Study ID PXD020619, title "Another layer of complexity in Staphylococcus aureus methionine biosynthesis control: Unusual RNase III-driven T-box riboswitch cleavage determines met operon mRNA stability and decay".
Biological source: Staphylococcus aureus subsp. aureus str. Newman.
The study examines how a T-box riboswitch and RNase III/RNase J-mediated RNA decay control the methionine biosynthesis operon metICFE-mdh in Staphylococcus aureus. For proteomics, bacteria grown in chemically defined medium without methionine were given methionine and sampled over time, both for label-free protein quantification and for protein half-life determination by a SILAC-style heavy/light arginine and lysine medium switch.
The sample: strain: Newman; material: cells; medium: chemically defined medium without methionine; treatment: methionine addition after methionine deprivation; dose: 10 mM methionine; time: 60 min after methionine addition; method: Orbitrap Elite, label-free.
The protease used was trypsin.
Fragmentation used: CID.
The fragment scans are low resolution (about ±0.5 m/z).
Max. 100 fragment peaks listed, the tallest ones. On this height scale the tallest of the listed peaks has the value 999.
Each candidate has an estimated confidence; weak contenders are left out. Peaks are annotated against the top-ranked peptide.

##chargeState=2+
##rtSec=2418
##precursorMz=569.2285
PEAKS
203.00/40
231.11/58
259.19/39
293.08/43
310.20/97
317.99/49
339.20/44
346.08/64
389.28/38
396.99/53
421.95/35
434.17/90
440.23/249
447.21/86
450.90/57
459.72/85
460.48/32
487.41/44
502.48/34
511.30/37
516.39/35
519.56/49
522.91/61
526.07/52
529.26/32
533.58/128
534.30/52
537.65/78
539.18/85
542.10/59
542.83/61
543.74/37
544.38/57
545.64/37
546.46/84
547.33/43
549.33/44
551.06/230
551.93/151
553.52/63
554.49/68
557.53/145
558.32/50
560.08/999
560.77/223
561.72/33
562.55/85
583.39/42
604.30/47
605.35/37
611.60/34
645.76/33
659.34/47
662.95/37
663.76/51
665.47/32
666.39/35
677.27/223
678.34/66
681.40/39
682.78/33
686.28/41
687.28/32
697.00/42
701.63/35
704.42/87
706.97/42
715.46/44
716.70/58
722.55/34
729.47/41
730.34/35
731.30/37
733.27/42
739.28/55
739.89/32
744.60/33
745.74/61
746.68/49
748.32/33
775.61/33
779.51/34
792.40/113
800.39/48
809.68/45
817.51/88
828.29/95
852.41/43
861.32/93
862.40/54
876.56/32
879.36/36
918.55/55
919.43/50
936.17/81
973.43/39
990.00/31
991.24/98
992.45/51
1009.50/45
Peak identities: 310.20 is y2, 447.21 is y3, 677.27 is y5, 792.40 is y6, 879.36 is y7, 440.23 is y7^2, 259.19 is b2, 346.08 is b3, 828.29 is b7, 991.24 is b8, 861.32 is y7-H2O, 973.43 is b8-H2O, 231.11 is a2, 560.08 is precursor-H2O^2, 678.34 is y5 13C
Best candidate: (pyro)-QFSDDDHYK
Match probability: 0.99
Mods: cyclisation to pyroglutamate on the N-terminus
Formula: C50H64N12O19
Calculated monoisotopic mass: 1136.4411 Da
Error: +1.2 ppm
Share of listed intensity explained: 33%
Cleavages seen: 6 of 8
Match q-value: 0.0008
Protein match: Transcription antitermination protein NusB (nusB, A6QH69)
Taxon: Staphylococcus aureus
Measured neutral mass: 1136.442 Da
Residues the ladder does not order: Q1-F2